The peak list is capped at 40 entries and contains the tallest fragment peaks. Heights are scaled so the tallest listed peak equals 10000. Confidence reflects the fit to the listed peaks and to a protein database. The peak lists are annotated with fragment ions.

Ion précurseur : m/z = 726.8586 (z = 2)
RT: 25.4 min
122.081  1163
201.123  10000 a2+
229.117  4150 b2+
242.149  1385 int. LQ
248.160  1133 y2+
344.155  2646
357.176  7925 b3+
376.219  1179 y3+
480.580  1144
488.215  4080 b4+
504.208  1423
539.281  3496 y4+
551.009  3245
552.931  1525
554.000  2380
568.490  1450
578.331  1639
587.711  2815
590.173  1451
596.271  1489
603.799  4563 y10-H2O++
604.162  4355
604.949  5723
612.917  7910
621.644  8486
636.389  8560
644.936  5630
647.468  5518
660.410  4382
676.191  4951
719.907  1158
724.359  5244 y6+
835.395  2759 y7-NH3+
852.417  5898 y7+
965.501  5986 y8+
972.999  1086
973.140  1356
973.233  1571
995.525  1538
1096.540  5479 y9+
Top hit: DLQMLQNAYQTK
Chance of being right: 99%
PTMs: none; Formula: C62H101N17O21S; Calculated monoisotopic mass: 1451.7079 Da; Share of listed intensity explained: 43%; Backbone bonds with an ion: 8 of 11; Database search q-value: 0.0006; Neutral mass: 1451.703 Da

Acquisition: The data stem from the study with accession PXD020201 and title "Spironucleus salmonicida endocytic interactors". This one is from Spironucleus salmonicida. The study looks at the endocytic system of Giardia lamblia and related metamonads, including clathrin heavy chain (CHC) and light chain across lineages. For Spironucleus salmonicida, HA-tagged CHC interactors were identified by native (non-cross-linked) co-immunoprecipitation, with co-IPs from non-transgenic wild-type parasites as controls. Native anti-HA co-immunoprecipitation from wild-type and HA-CHC transgenic S. salmonicida trophozoites without cross-linking; SDS-PAGE, Instant blue staining, in-gel trypsin digestion; label-free LC-MS/MS on Orbitrap Fusion Lumos; Scaffold spectral-count filtering. Sample details: extract: native anti-HA co-immunoprecipitation eluate. Protein digestion was performed with trypsin. Acquired on Orbitrap Fusion Lumos.